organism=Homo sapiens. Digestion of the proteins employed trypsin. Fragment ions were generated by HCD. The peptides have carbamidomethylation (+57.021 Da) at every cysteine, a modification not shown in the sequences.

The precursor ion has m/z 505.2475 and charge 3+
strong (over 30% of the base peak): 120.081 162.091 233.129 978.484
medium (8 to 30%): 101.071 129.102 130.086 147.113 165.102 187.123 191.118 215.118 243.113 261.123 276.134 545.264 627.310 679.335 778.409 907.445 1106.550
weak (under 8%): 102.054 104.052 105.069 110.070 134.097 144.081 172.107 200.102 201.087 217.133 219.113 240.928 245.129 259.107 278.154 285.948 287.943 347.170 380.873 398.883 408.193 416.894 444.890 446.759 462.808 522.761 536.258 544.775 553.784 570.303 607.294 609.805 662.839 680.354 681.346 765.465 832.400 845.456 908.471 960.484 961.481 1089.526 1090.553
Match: (+42.01)-FAFQAEVNRMMK 0.99
PTMs: acetylation on the N-terminus
Elemental formula: C67H104N18O18S2
Calculated mass: 1512.7217 Da
Explained intensity: 78%
Protein: Endoplasmin (HSP90B1, P14625)
Residues whose order the peaks leave open: N8-M10
Fragment assignments:
| m/z | ion |
|---|---|
| 101.071 | imm Q |
| 102.054 | imm E |
| 104.052 | imm M |
| 120.081 | imm F |
| 129.102 | y1-18 |
| 130.086 | y1-17 |
| 147.113 | y1 |
| 162.091 | a1 |
| 172.107 | int(QA-28) |
| 191.118 | int(AF-28) |
| 200.102 | int(QA) |
| 201.087 | int(AE) |
| 219.113 | int(AF) |
| 233.129 | a2 |
| 243.113 | b2-18 |
| 261.123 | b2 |
| 276.134 | int(FQ) |
| 278.154 | y2 |
| 347.170 | int(AFQ) |
| 408.193 | b3 |
| 536.258 | b4 |
| 544.775 | y9-18^2+ |
| 545.264 | y9-17^2+ |
| 553.784 | y9^2+ |
| 607.294 | b5 |
| 627.310 | y10^2+ |
| 662.839 | y11^2+ |
| 679.335 | y5 |
| 778.409 | y6 |
| 907.445 | y7 |
| 960.484 | y8-18 |
| 978.484 | y8 |
| 1089.526 | y9-17 |
| 1106.550 | y9 |